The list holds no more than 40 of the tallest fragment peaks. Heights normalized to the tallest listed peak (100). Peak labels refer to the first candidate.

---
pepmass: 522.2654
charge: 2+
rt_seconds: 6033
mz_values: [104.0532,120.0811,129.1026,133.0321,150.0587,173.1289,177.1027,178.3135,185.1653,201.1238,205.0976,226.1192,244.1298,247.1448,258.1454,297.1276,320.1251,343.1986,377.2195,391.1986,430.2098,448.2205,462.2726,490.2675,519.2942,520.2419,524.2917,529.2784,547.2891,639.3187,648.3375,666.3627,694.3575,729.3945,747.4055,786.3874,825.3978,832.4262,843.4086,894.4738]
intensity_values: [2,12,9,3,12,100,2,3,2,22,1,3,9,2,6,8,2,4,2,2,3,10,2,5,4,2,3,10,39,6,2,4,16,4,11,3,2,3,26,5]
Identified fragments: 150.0587 [y1]; 297.1276 [y2]; 524.2917 [y4]; 639.3187 [y5]; 786.3874 [y6]; 843.4086 [y7]; 201.1238 [b2]; 258.1454 [b3]; 520.2419 [b5]; 648.3375 [b6]; 747.4055 [b7]; 894.4738 [b8]; 825.3978 [y7-H2O]; 729.3945 [b7-H2O]; 173.1289 [a2]; 177.1027 [int. GF-CO]; 205.0976 [int. GF]; 244.1298 [int. DK]; 247.1448 [int. VF]; 320.1251 [int. GFD]; 343.1986 [int. DKV]; 391.1986 [int. FDK]; 448.2205 [int. GFDK]; 490.2675 [int. FDKV]; 104.0532 [immonium M]; 120.0811 [immonium F]
Suggested sequence: SLGFDKVFM
Confidence: very strong, 99%
Chemical formula: C49H74N10O13S | Theoretical neutral mass: 1042.5158 Da | Share of listed intensity explained: 72% | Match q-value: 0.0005 | Protein's organism: Homo sapiens | Measured neutral mass: 1042.516 Da | Stretches of unproven order: S1-L2

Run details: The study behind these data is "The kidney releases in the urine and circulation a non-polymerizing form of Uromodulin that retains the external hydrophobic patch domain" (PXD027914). The sample is from Homo sapiens. Sample details: method: Orbitrap Fusion Lumos, trypsin digest, EThcD. The digest was prepared with trypsin. For these spectra the fragmentation method was HCD.